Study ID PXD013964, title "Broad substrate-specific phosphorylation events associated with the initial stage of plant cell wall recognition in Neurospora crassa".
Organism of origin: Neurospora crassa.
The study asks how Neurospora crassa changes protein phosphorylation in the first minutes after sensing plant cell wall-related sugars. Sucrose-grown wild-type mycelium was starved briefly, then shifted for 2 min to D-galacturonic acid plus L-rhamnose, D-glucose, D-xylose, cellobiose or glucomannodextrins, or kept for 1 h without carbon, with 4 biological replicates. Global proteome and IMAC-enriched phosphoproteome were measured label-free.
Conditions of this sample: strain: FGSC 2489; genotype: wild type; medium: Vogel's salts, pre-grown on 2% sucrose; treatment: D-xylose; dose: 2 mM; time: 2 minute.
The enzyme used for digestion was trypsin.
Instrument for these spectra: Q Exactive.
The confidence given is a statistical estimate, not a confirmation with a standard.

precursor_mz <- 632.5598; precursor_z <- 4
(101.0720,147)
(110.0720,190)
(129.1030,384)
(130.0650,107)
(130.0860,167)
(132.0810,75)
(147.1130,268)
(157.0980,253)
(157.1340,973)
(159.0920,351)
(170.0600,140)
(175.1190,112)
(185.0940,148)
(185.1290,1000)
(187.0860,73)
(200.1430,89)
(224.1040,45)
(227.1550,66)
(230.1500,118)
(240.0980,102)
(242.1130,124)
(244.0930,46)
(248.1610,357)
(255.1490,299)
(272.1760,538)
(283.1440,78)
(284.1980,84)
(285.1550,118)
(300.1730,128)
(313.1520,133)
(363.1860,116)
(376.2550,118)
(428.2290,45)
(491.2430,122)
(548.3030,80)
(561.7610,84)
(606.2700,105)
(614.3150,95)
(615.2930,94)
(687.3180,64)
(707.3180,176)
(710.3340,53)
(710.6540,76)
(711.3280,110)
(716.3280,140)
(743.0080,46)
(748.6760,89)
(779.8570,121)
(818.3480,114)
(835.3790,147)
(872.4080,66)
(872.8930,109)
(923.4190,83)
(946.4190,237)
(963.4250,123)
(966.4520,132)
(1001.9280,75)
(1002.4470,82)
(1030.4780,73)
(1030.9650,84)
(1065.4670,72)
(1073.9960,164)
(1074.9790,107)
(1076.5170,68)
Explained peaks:
m/z 147.1130: y1 +K
m/z 248.1610: y2 +T
m/z 376.2550: y3 +K
m/z 548.3030: y5 +GD
m/z 711.3280: y12(2+)
m/z 779.8570: y13(2+) +H
m/z 872.4080: y15(2+) +GQ
m/z 966.4520: y17(2+) +ST
m/z 1030.4780: y19(2+) +GA
m/z 687.3180: y19(3+)
m/z 1073.9960: y20(2+) +S
m/z 716.3280: y20(3+)
m/z 748.6760: y21(3+) +P
m/z 561.7610: y21(4+)
m/z 185.1290: b2 +AI
m/z 284.1980: b3 +V
m/z 129.1030: y1-H2O
m/z 130.0860: y1-NH3
m/z 230.1500: y2-H2O
m/z 835.3790: y14-NH3(2+)
m/z 1065.4670: y20-NH3(2+)
m/z 157.1340: a2
m/z 157.0980: internal-PS-CO
m/z 185.0940: internal-PS
m/z 224.1040: internal-PSG-H2O
m/z 242.1130: internal-PSG
m/z 313.1520: internal-PSGA
m/z 101.0720: immonium Q
m/z 110.0720: immonium H
Best hit: AIVPSGASTGQHEAC(cam)ELRDGDKTK
P(correct): 99%
Mods: carbamidomethylation on C15
Error: -1.3 ppm
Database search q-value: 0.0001
Source protein: Enolase (emp-7, Q7RV85)
Protein positions: 33-56
Taxon: Neurospora crassa
Measured neutral mass: 2526.210 Da
Residues whose order the peaks leave open: A1-I2, G6-A7, S8-T9, G10-Q11, E13-D19, G20-D21